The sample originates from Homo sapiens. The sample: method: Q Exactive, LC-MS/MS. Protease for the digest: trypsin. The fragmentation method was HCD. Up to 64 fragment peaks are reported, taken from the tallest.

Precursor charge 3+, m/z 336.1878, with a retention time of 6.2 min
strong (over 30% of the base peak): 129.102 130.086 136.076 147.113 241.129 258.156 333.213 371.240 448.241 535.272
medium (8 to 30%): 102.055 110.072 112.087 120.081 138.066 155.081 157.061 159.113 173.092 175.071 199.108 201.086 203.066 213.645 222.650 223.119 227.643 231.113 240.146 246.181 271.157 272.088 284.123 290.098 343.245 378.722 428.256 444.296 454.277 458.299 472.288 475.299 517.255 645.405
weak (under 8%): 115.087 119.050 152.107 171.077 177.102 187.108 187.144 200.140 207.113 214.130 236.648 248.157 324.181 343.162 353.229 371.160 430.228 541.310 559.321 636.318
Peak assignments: 147.113 [y1+], 246.181 [y2+], 333.213 [y3+], 448.241 [y4+], 535.272 [y5+], 636.318 [y6+], 258.156 [b2+], 371.240 [b3+], 472.288 [b4+], 236.648 [b4++], 559.321 [b5+], 129.102 [y1-H2O+], 130.086 [y1-NH3+], 430.228 [y4-H2O+], 240.146 [b2-H2O+], 241.129 [b2-NH3+], 353.229 [b3-H2O+], 454.277 [b4-H2O+], 227.643 [b4-H2O++], 541.310 [b5-H2O+], 271.157 [b5-H2O++], 343.245 [a3+], 444.296 [a4+], 159.113 [SV-CO internal], 175.071 [SD-CO internal], 187.108 [SV internal], 203.066 [SD internal], 272.088 [SDS-H2O internal], 290.098 [SDS internal], 112.087 [Imm-R-NH3]
Proposed sequence: TRLTSDSVK (confidence 0.99)
PTMs: none
Chemical formula: C41H75N13O16
Monoisotopic mass: 1005.5455 Da
Precursor mass error: -3.9 ppm
Share of listed intensity explained: 70%
Bond coverage: 7 of 8